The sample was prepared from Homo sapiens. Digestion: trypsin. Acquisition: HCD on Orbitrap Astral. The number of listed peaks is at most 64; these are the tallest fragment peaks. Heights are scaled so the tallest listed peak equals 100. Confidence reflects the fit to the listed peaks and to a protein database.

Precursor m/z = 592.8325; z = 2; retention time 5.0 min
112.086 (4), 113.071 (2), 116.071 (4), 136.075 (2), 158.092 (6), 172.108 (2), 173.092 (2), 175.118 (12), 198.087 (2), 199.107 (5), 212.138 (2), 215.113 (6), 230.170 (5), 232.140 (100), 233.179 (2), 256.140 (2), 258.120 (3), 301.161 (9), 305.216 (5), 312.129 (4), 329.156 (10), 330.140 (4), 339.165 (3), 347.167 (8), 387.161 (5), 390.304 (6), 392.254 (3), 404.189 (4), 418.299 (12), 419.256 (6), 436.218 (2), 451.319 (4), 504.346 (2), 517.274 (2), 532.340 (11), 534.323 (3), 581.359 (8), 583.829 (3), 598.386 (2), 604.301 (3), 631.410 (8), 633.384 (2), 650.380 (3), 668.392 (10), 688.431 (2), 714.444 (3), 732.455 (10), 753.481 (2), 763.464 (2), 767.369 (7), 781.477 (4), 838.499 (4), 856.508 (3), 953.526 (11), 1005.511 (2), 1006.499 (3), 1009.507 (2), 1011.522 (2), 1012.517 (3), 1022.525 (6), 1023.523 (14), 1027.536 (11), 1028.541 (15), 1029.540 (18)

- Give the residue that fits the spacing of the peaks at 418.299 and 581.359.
  Difference 163.060, in line with tyrosine (Y) (residue mass 163.063).

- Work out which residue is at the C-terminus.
  Arginine (R)

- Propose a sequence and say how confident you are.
  (+304.21)-LYSGSPTR (confidence 95%)

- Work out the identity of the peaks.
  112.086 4 Imm-R-NH3
113.071 2 unassigned
116.071 4 unassigned
136.075 2 Imm-Y
158.092 6 y1-NH3
172.108 2 unassigned
173.092 2 unassigned
175.118 12 y1
198.087 2 unassigned
199.107 5 unassigned
212.138 2 unassigned
215.113 6 unassigned
230.170 5 unassigned
232.140 100 unassigned
233.179 2 unassigned
256.140 2 unassigned
258.120 3 unassigned
301.161 9 unassigned
305.216 5 cleaved tag
312.129 4 unassigned
329.156 10 unassigned
330.140 4 unassigned
339.165 3 unassigned
347.167 8 unassigned
387.161 5 unassigned
390.304 6 a1
392.254 3 unassigned
404.189 4 unassigned
418.299 12 b1
419.256 6 unassigned
436.218 2 unassigned
451.319 4 unassigned
504.346 2 unassigned
517.274 2 y5
532.340 11 unassigned
534.323 3 unassigned
581.359 8 b2
583.829 3 precursor-H2O^2+
598.386 2 unassigned
604.301 3 y6
631.410 8 unassigned
633.384 2 unassigned
650.380 3 b3-H2O
668.392 10 b3
688.431 2 unassigned
714.444 3 unassigned
732.455 10 unassigned
753.481 2 unassigned
763.464 2 unassigned
767.369 7 y7
781.477 4 unassigned
838.499 4 unassigned
856.508 3 unassigned
953.526 11 unassigned
1005.511 2 unassigned
1006.499 3 unassigned
1009.507 2 unassigned
1011.522 2 unassigned
1012.517 3 unassigned
1022.525 6 unassigned
1023.523 14 unassigned
1027.536 11 unassigned
1028.541 15 unassigned
1029.540 18 unassigned

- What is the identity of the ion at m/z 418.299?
  At m/z 418.299: b1, corresponding to the first residue (L), charge 1+.

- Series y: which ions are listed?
  y1, y5, y6 and y7.

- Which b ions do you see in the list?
  b1, b2 and b3.